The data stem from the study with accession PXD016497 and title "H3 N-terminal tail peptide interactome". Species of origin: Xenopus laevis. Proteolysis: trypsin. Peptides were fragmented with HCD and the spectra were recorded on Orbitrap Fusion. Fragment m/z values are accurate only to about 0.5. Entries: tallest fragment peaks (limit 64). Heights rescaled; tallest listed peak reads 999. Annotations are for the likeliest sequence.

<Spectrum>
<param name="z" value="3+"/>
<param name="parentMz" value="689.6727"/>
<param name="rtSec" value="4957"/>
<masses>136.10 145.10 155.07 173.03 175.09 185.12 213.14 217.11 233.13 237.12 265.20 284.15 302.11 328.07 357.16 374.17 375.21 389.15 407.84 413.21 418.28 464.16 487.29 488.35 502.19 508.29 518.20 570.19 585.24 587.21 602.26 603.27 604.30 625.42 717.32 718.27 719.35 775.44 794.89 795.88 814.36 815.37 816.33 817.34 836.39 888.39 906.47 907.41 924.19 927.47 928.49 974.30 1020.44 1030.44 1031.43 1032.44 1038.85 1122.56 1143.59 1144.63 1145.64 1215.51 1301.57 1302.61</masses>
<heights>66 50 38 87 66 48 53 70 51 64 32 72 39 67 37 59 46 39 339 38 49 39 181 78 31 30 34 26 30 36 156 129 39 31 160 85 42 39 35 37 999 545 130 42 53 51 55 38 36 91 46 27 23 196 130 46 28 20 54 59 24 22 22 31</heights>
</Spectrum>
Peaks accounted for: Imm-Y (136.10); a2 (145.10); b2-H2O (155.07); b2 (173.03); y1 (175.09); b3-H2O (284.15); b3 (302.11); y3-NH3 (357.16); y3 (374.17); b4 (389.15); y7(2+) (407.84); y4 (487.29); y4 13C (488.35); b5 (502.19); y5 (602.26); y6 (717.32); y6 13C (718.27); y7 (814.36); y7 13C (815.37); y8 (927.47); y8 13C (928.49); y9 (1030.44); y9 13C (1031.43); b11-H2O (1122.56); y10 (1143.59); y12 (1301.57)
Candidate peptides:
- ATESLTYSALCLPDDIQAR (prob. 99%)
Chemical formula: C88H143N23O32S | Mass error: -1.3 ppm | Backbone bonds with an ion: 14 of 18 | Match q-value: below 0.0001 | Neutral mass: 2065.996 Da